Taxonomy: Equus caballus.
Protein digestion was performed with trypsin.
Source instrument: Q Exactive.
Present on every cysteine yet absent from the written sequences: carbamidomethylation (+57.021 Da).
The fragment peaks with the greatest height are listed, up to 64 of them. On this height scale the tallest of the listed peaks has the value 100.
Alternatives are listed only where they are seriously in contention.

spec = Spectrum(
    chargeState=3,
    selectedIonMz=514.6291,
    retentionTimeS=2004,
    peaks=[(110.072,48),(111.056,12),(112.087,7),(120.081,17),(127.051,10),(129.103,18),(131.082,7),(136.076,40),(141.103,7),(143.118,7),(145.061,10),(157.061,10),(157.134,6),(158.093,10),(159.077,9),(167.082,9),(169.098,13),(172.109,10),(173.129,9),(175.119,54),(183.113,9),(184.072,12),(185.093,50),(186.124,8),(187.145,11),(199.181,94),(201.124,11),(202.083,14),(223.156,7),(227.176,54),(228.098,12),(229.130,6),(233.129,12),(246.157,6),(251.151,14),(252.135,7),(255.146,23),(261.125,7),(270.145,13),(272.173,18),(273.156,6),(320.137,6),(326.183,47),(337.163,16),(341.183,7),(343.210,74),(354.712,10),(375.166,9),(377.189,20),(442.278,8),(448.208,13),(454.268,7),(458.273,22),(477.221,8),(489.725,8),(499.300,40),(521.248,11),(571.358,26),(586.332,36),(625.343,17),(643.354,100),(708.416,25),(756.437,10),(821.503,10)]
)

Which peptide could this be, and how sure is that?
LLISSASNLGSGVPAR
ID confidence: 99%

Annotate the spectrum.
112.087: immonium R-NH3, 127.051: int. GS-H2O, 131.082: int. SA-CO, 141.103: int. PA-CO, 145.061: int. GS, 158.093: y1-NH3, 159.077: int. SA, 169.098: int. PA, 172.109: y3^2, 173.129: int. IS-CO, 175.119: y1, 183.113: int. IS-H2O, 184.072: int. SN-H2O, 199.181: a2, 201.124: int. IS, 202.083: int. SN, 227.176: b2, 229.130: y2-NH3, 246.157: y2, 326.183: y3-NH3, 341.183: int. SGVP, 343.210: y3, 442.278: y4, 499.300: y5, 586.332: y6, 625.343: y7-H2O, 643.354: y7, 756.437: y8